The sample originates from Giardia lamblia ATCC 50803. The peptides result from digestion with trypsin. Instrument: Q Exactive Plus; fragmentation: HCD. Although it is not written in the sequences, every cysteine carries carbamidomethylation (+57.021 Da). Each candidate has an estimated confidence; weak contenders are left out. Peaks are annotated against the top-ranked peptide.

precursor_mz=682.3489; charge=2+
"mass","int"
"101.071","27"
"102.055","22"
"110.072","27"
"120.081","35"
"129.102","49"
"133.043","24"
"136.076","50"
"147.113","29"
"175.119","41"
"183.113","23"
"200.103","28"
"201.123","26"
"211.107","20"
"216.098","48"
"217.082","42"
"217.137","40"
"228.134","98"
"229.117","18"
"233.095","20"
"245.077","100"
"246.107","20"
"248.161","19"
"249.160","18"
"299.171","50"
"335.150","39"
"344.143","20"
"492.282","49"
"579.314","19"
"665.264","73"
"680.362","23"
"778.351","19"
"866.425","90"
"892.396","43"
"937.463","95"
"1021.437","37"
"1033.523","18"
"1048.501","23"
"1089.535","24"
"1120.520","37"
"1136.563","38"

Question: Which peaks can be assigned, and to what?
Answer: imm Q at 101.071, imm E at 102.055, imm F at 120.081, y1-18 at 129.102, y1 at 147.113, b2-17 at 211.107, b2 at 228.134, y2 at 248.161, b3 at 299.171, y4 at 492.282, y5 at 579.314, y6 at 680.362, y8 at 866.425, y9 at 937.463, y10-17 at 1048.501, y11 at 1136.563

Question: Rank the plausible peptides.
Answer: LNAQAGETSPFTK (0.99)

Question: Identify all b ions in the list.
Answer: b2 and b3.

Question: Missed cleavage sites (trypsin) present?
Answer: No site was missed.

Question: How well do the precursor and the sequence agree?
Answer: Since the calculated m/z is 682.3462, the error works out to +3.9 ppm.